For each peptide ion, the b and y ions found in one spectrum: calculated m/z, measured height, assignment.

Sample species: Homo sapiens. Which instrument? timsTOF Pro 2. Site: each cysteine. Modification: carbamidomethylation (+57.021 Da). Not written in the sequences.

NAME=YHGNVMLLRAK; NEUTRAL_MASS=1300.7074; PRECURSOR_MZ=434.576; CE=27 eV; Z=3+
218.150(32%) [y(2)] 244.171(26%) [y(4) 2+]
286.135(39%) [b(5) 2+] 301.130(30%) [b(2)]
358.151(18%) [b(3)] 374.251(28%) [y(3)]
408.197(22%) [b(7) 2+] 472.194(34%) [b(4)]
487.335(32%) [y(4)] 501.300(28%) [y(9) 2+]
571.262(50%) [b(5)] 600.419(100%) [y(5)]
702.303(11%) [b(6)] 731.460(47%) [y(6)]
830.528(24%) [y(7)]

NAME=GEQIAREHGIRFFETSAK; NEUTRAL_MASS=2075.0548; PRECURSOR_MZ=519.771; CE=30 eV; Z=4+
218.150(45%) [y(2)] 305.182(47%) [y(3)]
315.130(22%) [b(3)] 406.230(33%) [y(4)]
415.208(54%) [y(7) 2+] 428.214(23%) [b(4)]
461.230(37%) [b(8) 2+] 489.741(32%) [b(9) 2+]
493.259(34%) [y(8) 2+] 535.272(27%) [y(5)]
546.283(29%) [b(10) 2+] 578.311(100%) [y(10) 2+]
624.334(35%) [b(11) 2+] 646.841(55%) [y(11) 2+]
655.352(39%) [b(6)] 682.341(17%) [y(6)]
711.362(22%) [y(12) 2+] 771.402(22%) [b(13) 2+]
784.395(21%) [b(7)] 789.413(19%) [y(13) 2+]
824.931(27%) [y(14) 2+] 829.409(20%) [y(7)]
835.924(6%) [b(14) 2+] 881.473(33%) [y(15) 2+]
886.447(7%) [b(15) 2+] 921.454(77%) [b(8)]
929.963(24%) [b(16) 2+] 985.510(17%) [y(8)]

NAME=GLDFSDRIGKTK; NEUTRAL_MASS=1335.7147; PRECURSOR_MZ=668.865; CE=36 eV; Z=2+
248.160(100%) [y(2)] 286.140(65%) [b(3)]
433.277(37%) [y(4)] 546.361(99%) [y(5)]
702.462(81%) [y(6)] 791.368(22%) [b(7)]
817.489(55%) [y(7)] 904.452(52%) [b(8)]
904.521(63%) [y(8)] 961.474(47%) [b(9)]
1051.589(87%) [y(9)] 1089.569(28%) [b(10)]
1166.616(80%) [y(10)] 1190.616(49%) [b(11)]

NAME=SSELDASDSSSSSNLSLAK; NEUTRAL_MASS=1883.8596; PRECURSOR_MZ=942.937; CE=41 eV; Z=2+
304.114(79%) [b(3)] 331.234(64%) [y(3)]
418.266(53%) [y(4)] 531.350(7%) [y(5)]
532.225(68%) [b(5)] 603.262(61%) [b(6)]
690.294(100%) [b(7)] 732.425(35%) [y(7)]
805.321(71%) [b(8)] 819.457(45%) [y(8)]
892.353(88%) [b(9)] 906.489(42%) [y(9)]
979.385(53%) [b(10)] 993.521(78%) [y(10)]
1066.417(52%) [b(11)] 1080.553(62%) [y(11)]
1195.580(41%) [y(12)] 1282.612(40%) [y(13)]
1353.649(44%) [y(14)] 1467.608(25%) [b(15)]
1468.676(38%) [y(15)]

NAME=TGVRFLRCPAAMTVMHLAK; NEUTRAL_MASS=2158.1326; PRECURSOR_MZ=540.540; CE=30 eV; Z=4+
414.246(71%) [b(4)] 468.293(40%) [y(4)]
579.814(60%) [b(10) 2+] 585.312(51%) [y(11) 2+]
599.333(49%) [y(5)] 615.332(100%) [b(11) 2+]
680.852(42%) [b(12) 2+] 731.376(57%) [b(13) 2+]
743.378(44%) [y(13) 2+] 780.911(42%) [b(14) 2+]
799.449(22%) [y(7)] 846.431(68%) [b(15) 2+]

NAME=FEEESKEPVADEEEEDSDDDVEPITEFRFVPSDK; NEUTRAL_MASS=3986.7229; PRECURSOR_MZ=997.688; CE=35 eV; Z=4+
277.118(71%) [b(2)] 631.283(83%) [b(11) 2+]
695.804(6%) [b(12) 2+] 718.383(49%) [y(12) 2+]
750.330(58%) [b(6)] 760.325(54%) [b(13) 2+]
782.904(100%) [y(13) 2+] 824.847(84%) [b(14) 2+]
879.373(30%) [b(7)] 889.368(60%) [b(15) 2+]
889.952(38%) [y(15) 2+] 946.881(64%) [b(16) 2+]
947.465(50%) [y(16) 2+] 990.397(69%) [b(17) 2+]
995.531(11%) [y(8)] 1004.979(48%) [y(17) 2+]
1047.911(83%) [b(18) 2+] 1048.495(40%) [y(18) 2+]
1075.494(37%) [b(9)] 1170.529(52%) [y(20) 2+]
1212.472(49%) [b(21) 2+] 1235.051(43%) [y(21) 2+]
1261.558(6%) [b(11)] 1299.572(5%) [y(22) 2+]
1382.062(54%) [b(24) 2+] 1519.643(24%) [b(13)]

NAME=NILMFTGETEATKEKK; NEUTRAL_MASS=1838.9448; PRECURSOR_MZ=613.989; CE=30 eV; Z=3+
228.134(45%) [b(2)] 472.259(28%) [b(4)]
532.345(29%) [y(4)] 560.796(48%) [y(10) 2+]
611.320(43%) [y(11) 2+] 633.393(26%) [y(5)]
684.854(66%) [y(12) 2+] 750.374(44%) [y(13) 2+]
806.916(100%) [y(14) 2+] 906.439(45%) [b(8)]
934.520(20%) [y(8)] 1063.563(30%) [y(9)]
1120.584(44%) [y(10)] 1221.632(4%) [y(11)]

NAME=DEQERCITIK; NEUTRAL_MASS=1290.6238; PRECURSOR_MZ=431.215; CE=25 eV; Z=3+
361.245(33%) [y(3)] 395.734(50%) [y(6) 2+]
460.255(76%) [y(7) 2+] 466.201(41%) [b(7) 2+]
474.329(27%) [y(4)] 524.284(57%) [y(8) 2+]
588.806(100%) [y(9) 2+] 634.359(37%) [y(5)]
658.279(33%) [b(5)] 919.503(43%) [y(7)]

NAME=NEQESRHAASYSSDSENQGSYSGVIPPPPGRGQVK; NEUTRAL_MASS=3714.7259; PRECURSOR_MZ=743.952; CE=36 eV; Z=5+
244.093(60%) [b(2)] 419.748(13%) [y(8) 2+]
468.275(62%) [y(9) 2+] 476.715(34%) [b(8) 2+]
512.234(72%) [b(9) 2+] 516.801(100%) [y(10) 2+]
555.750(52%) [b(10) 2+] 573.343(73%) [y(11) 2+]
651.388(66%) [y(13) 2+] 680.797(35%) [b(12) 2+]
694.904(57%) [y(14) 2+] 724.313(60%) [b(13) 2+]
741.437(28%) [y(7)] 744.327(34%) [b(6)]
776.436(17%) [y(15) 2+] 781.827(42%) [b(14) 2+]
819.952(49%) [y(16) 2+] 825.343(30%) [b(15) 2+]
838.489(35%) [y(8)] 848.462(45%) [y(17) 2+]
881.386(49%) [b(7)] 889.864(51%) [b(16) 2+]
912.492(24%) [y(18) 2+] 935.542(25%) [y(9)]
946.886(43%) [b(17) 2+] 952.423(39%) [b(8)]
969.513(15%) [y(19) 2+] 1032.595(53%) [y(10)]
1039.426(52%) [b(19) 2+] 1082.942(51%) [b(20) 2+]
1110.492(20%) [b(10)] 1145.679(27%) [y(11)]
1236.500(31%) [b(23) 2+] 1273.556(33%) [b(11)]
1286.034(23%) [b(24) 2+]

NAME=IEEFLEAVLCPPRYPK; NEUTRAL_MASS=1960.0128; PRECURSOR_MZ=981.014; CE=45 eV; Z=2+
243.134(29%) [b(2)] 244.166(8%) [y(2)]
372.177(34%) [b(3)] 407.229(43%) [y(3)]
519.245(49%) [b(4)] 563.330(4%) [y(4)]
632.329(27%) [b(5)] 660.383(37%) [y(5)]
757.436(100%) [y(6)] 761.372(42%) [b(6)]
832.409(22%) [b(7)] 917.466(47%) [y(7)]
931.477(28%) [b(8)] 1030.550(37%) [y(8)]
1044.561(17%) [b(9)] 1129.619(23%) [y(9)]
1200.656(29%) [y(10)] 1204.592(14%) [b(10)]
1329.698(14%) [y(11)] 1442.782(13%) [y(12)]

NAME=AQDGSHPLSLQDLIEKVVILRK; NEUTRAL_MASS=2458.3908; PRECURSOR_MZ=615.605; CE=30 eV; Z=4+
200.103(78%) [b(2)] 315.130(52%) [b(3)]
492.832(97%) [y(8) 2+] 529.382(76%) [y(4)]
549.374(84%) [y(9) 2+] 596.242(74%) [b(6)]
605.916(52%) [y(10) 2+] 625.294(60%) [b(12) 2+]
628.450(63%) [y(5)] 663.429(68%) [y(11) 2+]
681.836(60%) [b(13) 2+] 727.459(100%) [y(12) 2+]
727.519(35%) [y(6)] 784.001(30%) [y(13) 2+]
827.517(75%) [y(14) 2+] 855.614(57%) [y(7)]
884.059(55%) [y(15) 2+] 932.585(92%) [y(16) 2+]
984.656(42%) [y(8)] 1001.115(52%) [y(17) 2+]

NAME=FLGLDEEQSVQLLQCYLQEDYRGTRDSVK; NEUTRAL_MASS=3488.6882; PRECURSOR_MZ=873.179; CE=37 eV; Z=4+
261.160(65%) [b(2)] 318.181(58%) [b(3)]
431.265(65%) [b(4)] 541.291(83%) [y(9) 2+]
546.292(75%) [b(5)] 675.335(41%) [b(6)]
705.389(76%) [y(6)] 727.355(84%) [y(12) 2+]
783.897(16%) [y(13) 2+] 804.377(60%) [b(7)]
865.429(39%) [y(14) 2+] 932.436(18%) [b(8)]
945.444(90%) [y(15) 2+] 1009.473(74%) [y(16) 2+]
1019.468(34%) [b(9)] 1066.016(100%) [y(17) 2+]
1118.536(71%) [b(10)] 1122.557(56%) [y(18) 2+]
1186.587(72%) [y(19) 2+] 1246.595(44%) [b(11)]
1343.666(38%) [y(22) 2+] 1359.679(42%) [b(12)]
1408.188(52%) [y(23) 2+] 1472.709(34%) [y(24) 2+]

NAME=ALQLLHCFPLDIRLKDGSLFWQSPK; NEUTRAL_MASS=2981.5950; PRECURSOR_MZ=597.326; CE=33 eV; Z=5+
244.166(90%) [y(2)] 313.187(83%) [b(3)]
323.171(64%) [y(5) 2+] 331.198(45%) [y(3)]
459.256(70%) [y(4)] 645.336(100%) [y(5)]
792.404(82%) [y(6)] 837.970(95%) [y(14) 2+]
895.483(26%) [y(15) 2+] 952.025(69%) [y(16) 2+]
983.513(35%) [b(8)] 996.048(52%) [b(17) 2+]
1039.564(67%) [b(18) 2+] 1049.542(35%) [y(9)]
1154.101(46%) [y(19) 2+]

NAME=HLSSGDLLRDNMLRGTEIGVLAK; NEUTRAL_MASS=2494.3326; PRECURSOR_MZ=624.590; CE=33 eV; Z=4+
218.150(38%) [y(2)] 251.150(34%) [b(2)]
331.234(75%) [y(3)] 338.182(86%) [b(3)]
425.214(94%) [b(4)] 490.270(55%) [b(9) 2+]
547.783(58%) [b(10) 2+] 597.263(63%) [b(6)]
600.408(39%) [y(6)] 604.805(48%) [b(11) 2+]
644.376(75%) [y(12) 2+] 670.325(58%) [b(12) 2+]
701.398(46%) [y(13) 2+] 729.451(46%) [y(7)]
758.911(61%) [y(14) 2+] 830.498(18%) [y(8)]
948.473(63%) [b(17) 2+] 1033.526(43%) [b(19) 2+]
1036.070(62%) [y(19) 2+] 1079.586(14%) [y(20) 2+]
1083.060(100%) [b(20) 2+]